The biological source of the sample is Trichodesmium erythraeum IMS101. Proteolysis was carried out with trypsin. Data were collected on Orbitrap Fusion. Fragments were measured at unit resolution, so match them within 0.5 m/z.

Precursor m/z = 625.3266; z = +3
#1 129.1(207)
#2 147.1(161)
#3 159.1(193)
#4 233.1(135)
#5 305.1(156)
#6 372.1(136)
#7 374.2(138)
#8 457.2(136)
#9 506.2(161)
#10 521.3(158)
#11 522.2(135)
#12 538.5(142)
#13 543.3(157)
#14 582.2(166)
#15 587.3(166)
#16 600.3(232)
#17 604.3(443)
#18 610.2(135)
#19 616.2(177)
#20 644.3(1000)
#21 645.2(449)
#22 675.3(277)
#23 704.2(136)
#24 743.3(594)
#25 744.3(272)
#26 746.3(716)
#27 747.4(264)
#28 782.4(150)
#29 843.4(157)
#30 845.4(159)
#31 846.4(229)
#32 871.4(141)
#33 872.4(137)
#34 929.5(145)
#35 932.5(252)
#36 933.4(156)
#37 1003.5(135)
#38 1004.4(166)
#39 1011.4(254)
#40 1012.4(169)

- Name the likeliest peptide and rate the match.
  RGDVSEVQASVAAGIESAK (99%)

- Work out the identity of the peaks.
  129.1 -> a_1 or y_1-H2O | 147.1 -> y_1 | 305.1 -> y_3 | 372.1 -> b_7++ | 587.3 -> y_6-NH3 | 600.3 -> b_12++ | 604.3 -> y_6 | 616.2 -> y_13++ or a_6 | 644.3 -> b_6 | 645.2 -> b_6 13C | 675.3 -> y_7 | 743.3 -> b_7 | 744.3 -> b_7 13C | 746.3 -> y_8 | 747.4 -> y_8 13C | 843.4 -> a_8 | 845.4 -> y_9 | 871.4 -> b_8 | 932.5 -> y_10 | 933.4 -> y_10 13C | 1003.5 -> y_11 | 1011.4 -> b_10-H2O | 1012.4 -> b_10-H2O 13C

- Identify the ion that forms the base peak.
  The peak at m/z 644.3 is b_6: the first 6 residues (RGDVSE), charge 1+.

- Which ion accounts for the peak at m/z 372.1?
  Ion: b_7++. m/z: 372.1. Corresponds to the first 7 residues (RGDVSEV), charge 2+.

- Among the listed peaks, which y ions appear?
  y1, y3, y6, y7, y8, y9, y10 and y11.